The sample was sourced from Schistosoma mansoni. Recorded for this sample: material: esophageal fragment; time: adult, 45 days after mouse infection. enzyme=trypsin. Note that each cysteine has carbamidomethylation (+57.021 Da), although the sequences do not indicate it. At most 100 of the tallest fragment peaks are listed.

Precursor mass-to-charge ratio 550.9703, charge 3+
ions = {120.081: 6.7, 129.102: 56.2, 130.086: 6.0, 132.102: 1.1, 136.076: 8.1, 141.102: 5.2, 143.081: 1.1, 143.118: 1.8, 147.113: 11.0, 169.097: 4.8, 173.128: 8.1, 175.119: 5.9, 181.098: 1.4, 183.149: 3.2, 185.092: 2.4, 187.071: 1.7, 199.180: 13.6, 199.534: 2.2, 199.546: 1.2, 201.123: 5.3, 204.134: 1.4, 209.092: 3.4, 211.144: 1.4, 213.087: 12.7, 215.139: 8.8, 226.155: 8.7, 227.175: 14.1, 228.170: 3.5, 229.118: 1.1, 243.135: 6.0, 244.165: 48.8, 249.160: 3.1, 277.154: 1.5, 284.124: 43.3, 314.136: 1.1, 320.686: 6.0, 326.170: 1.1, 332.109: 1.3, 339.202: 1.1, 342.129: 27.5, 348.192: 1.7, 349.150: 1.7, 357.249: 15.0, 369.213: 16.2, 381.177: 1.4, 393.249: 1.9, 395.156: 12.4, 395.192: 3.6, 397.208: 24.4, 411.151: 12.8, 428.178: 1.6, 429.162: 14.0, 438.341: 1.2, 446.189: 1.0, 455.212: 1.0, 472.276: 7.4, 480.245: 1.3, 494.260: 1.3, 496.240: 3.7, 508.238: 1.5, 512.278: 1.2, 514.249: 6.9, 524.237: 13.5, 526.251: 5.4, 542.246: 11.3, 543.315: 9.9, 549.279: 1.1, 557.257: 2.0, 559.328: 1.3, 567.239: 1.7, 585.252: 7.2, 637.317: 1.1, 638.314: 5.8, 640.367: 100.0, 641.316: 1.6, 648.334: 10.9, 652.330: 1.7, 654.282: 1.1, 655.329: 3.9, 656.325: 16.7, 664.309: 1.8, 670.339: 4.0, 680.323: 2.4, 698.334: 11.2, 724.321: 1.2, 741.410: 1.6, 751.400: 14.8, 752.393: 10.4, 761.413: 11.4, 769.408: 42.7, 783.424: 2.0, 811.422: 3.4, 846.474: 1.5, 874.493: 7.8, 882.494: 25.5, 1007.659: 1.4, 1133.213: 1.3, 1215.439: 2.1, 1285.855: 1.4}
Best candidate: VKPDESILEPADLPK [99%]
Modifications: none
Chemical formula: C74H123N17O25
Theoretical neutral mass: 1649.8876 Da
Share of listed intensity explained: 72%
Backbone bonds with an ion: 10 of 14
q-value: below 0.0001
Precursor neutral mass: 1649.889 Da
Peak annotations: y6 640.367, y1-H2O 129.102, y2 244.165, internal-PAD 284.124, b7 769.408, internal-PDE 342.129, b8 882.494, internal-PADL 397.208, b6 656.325, y3 357.249, b7-H2O 751.400, internal-IL 227.175, internal-PDES 429.162, internal-IL-CO 199.180, internal-PD 213.087, internal-PDESI 542.246, y1 147.113, y5 543.315, internal-LE-CO 215.139, y2-H2O 226.155, internal-SI-CO 173.128, y4 472.276, y6++ 320.686, y1-NH3 130.086, internal-LE 243.135, b6-H2O 638.314, internal-SI 201.123, internal-PA-CO 141.102, internal-PA 169.097, y12-NH3++ 655.329, b2 228.170, internal-PD-CO 185.092, internal-AD 187.071, a7 741.410, b2-NH3 211.144, internal-PADLP 494.260, internal-DES 332.109, internal-DL 229.118, internal-DLP 326.170